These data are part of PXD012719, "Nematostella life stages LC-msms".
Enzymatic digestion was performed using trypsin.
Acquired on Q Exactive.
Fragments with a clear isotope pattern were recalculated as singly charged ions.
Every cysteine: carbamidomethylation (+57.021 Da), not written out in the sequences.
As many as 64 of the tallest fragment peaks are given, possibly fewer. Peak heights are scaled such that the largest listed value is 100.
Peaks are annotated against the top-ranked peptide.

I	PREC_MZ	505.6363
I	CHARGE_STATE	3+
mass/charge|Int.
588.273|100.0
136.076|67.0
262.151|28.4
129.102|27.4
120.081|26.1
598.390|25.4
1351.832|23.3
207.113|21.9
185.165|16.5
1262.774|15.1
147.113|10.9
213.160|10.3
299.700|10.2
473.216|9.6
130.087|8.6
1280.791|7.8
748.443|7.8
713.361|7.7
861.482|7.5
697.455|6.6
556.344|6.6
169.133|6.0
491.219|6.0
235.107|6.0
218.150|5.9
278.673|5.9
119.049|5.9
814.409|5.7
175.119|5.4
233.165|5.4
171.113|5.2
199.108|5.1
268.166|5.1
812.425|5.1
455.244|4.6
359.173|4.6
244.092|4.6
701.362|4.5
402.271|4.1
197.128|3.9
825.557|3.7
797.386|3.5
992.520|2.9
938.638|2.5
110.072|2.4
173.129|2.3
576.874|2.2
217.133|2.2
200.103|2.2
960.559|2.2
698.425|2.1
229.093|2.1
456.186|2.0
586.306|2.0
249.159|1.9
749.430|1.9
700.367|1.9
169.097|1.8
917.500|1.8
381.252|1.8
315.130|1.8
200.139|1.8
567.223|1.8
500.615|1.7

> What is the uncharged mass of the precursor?
1513.887 Da, calculated as (m/z − 1.00728) × 3.

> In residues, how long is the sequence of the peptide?
Its length is 14 residues.

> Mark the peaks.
{"147.113": "y1+ +K", "218.150": "y2+ +A", "402.271": "y4+ +AL", "598.390": "y6+ +PV", "299.700": "y6++", "697.455": "y7+ +V", "825.557": "y8+ +K", "938.638": "y9+ +L", "576.874": "y11++ +DV", "1280.791": "y12+ +Q", "1351.832": "y13+ +A", "235.107": "b2+ +YA", "917.500": "b8+", "129.102": "y1-H2O+", "130.087": "y1-NH3+", "200.139": "y2-H2O+", "1262.774": "y12-H2O+", "207.113": "a2+", "268.166": "int. PVA", "315.130": "int. AQD", "381.252": "int. PVAL", "136.076": "imm(Y)"}

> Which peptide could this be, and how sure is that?
YAQDVLKVPVALAK
Est. probability: 0.99

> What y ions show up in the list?
y1, y2, y4, y6, y7, y8, y9, y11, y12 and y13.

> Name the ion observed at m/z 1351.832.
At m/z 1351.832: y13+, corresponding to the last 13 residues (AQDVLKVPVALAK), charge 1+.

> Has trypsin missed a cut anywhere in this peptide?
Uncut after K7; total 1.